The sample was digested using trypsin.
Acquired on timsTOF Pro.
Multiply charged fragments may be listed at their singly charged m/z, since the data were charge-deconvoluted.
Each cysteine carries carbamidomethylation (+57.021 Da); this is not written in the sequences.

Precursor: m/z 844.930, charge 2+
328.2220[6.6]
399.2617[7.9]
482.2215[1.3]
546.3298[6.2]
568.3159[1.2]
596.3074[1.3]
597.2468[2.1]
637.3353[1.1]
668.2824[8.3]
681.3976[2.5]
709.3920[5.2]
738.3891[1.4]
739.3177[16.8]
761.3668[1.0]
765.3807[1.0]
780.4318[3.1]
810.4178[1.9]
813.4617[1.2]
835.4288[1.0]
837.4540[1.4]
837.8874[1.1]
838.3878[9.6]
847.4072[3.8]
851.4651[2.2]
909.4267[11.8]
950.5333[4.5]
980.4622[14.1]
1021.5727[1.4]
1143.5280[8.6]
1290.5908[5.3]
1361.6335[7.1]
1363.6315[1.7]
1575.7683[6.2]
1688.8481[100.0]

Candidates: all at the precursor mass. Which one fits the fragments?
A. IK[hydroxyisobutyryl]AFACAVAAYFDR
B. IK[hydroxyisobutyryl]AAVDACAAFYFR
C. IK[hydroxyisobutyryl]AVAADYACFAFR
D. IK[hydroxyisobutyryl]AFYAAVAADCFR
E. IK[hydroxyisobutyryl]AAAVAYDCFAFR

Which one? D, IK[hydroxyisobutyryl]AFYAAVAADCFR. Count the b and y ions that match: 7 for A, 5 for B, 5 for C, 19 for D and 5 for E.

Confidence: high, 90%
Fragment annotation:
328.22: b2
399.26: b3
482.22: y3
546.33: b4
596.31: K[hydroxyisobutyryl]AFY internal
597.25: y4
668.28: y5
681.40: a5
709.39: b5
739.32: y6
780.43: b6
838.39: y7
851.47: b7
909.43: y8
950.53: b8
980.46: y9
1021.57: b9
1143.53: y10
1290.59: y11
1361.63: y12
1575.77: y13
1688.85: precursor